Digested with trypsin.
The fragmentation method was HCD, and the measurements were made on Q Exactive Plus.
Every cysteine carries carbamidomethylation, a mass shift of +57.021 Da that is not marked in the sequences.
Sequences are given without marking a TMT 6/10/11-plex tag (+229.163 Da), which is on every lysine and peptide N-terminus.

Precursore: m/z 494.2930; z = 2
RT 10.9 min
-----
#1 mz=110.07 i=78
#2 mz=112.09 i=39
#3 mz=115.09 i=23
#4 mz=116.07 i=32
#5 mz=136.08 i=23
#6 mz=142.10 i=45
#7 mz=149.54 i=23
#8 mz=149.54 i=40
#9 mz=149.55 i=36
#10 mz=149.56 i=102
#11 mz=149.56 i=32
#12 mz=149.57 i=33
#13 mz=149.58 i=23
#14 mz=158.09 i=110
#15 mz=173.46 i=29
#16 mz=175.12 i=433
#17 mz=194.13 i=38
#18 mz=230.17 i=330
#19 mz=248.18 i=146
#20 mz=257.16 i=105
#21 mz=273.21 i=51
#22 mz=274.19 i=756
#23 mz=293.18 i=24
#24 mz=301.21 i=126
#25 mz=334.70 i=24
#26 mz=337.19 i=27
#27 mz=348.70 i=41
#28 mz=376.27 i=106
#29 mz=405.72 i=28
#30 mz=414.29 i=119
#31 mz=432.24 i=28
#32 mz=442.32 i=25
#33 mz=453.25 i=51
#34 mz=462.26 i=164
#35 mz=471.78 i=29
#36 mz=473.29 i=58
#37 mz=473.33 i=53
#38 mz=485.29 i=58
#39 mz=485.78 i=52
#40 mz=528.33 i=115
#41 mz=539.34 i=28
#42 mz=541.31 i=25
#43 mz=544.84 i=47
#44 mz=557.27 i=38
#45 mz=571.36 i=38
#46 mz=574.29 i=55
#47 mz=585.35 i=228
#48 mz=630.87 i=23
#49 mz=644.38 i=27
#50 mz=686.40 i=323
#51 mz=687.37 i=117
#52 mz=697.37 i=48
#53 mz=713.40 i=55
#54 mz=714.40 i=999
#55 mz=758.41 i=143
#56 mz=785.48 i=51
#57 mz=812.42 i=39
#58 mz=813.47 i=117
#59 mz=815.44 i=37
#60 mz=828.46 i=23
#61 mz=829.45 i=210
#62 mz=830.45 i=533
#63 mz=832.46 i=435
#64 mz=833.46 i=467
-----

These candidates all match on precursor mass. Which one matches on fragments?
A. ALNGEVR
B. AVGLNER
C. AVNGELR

A. Ion types: b and y; matched: 10 for A, 4 for B and 4 for C.

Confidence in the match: 0.99
Peak labels:
- 112.09: Imm-R-NH3
- 158.09: y1-NH3
- 175.12: y1
- 230.17: cleaved tag
- 257.16: y2-NH3
- 273.21: a1
- 274.19: y2
- 301.21: b1
- 414.29: b2
- 485.29: parent-H2O²⁺
- 485.78: parent-NH3²⁺
- 528.33: b3
- 557.27: y5-NH3
- 574.29: y5
- 585.35: b4
- 686.40: a5
- 687.37: y6
- 697.37: b5-NH3
- 714.40: b5
- 813.47: b6